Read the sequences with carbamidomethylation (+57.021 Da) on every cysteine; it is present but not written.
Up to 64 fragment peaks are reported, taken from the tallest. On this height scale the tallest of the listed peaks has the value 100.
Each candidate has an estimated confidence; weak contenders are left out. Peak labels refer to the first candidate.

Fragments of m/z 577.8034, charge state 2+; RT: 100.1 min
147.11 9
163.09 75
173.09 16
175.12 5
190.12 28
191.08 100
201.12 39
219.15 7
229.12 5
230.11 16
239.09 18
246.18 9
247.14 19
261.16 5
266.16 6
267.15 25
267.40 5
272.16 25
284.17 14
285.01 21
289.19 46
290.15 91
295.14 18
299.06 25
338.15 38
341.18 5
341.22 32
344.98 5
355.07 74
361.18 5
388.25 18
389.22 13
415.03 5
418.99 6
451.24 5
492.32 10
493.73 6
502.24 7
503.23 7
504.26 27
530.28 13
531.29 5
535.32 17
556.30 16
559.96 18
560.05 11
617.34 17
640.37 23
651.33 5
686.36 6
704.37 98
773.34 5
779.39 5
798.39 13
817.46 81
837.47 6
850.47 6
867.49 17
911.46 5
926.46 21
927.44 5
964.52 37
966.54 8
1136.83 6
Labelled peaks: 147.11 -> y1, 284.17 -> y2, 504.26 -> y4, 617.34 -> y5, 704.37 -> y6, 817.46 -> y7, 964.52 -> y8, 191.08 -> b1, 338.15 -> b2, 686.36 -> y6-H2O, 163.09 -> a1
Putative peptide: (+43.01)-FFLSLYGHK 99%
PTMs: carbamylation on the N-terminus | Chemical formula: C57H79N13O13 | Calculated monoisotopic mass: 1153.5920 Da | Precursor mass error: +0.2 ppm | Share of listed intensity explained: 38%

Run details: Sample source (organism): Homo sapiens. Sample conditions: strain: NB4; material: cells; medium: RPMI-1640; method: label-free nanoLC-MS/MS, Q Exactive, Top10 HCD. Protein digestion was performed with trypsin. Tandem mass spectra were obtained by HCD.